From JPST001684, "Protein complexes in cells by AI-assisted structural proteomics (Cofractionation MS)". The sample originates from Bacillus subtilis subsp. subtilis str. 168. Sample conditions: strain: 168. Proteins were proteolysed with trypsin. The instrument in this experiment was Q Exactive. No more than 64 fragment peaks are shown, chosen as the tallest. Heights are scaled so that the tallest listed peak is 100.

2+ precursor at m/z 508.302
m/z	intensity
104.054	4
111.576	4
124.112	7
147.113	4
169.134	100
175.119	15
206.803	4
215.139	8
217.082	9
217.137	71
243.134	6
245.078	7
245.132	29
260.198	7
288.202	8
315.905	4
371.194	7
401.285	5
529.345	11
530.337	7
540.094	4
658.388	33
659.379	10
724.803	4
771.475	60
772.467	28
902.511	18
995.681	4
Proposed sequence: LMLEQILR (confident, 99%)
Modifications: none; Calculated mass: 1014.5896 Da; Intensity explained: 58%; Cleavages seen: 7 of 7; Source protein: UDP-glucose 4-epimerase (galE, P55180); Organism: Bacillus subtilis; Neutral mass: 1014.589 Da; Residues whose order the peaks leave open: none
Peak identities: {"imm(M)": 104.054, "y1": 175.119, "internal-LE-CO": 215.139, "a2": 217.137, "internal-LE": 243.134, "b2": 245.132, "y2": 288.202, "internal-LEQ": 371.194, "y3": 401.285, "y4": 529.345, "y5": 658.388, "y6": 771.475, "y7": 902.511}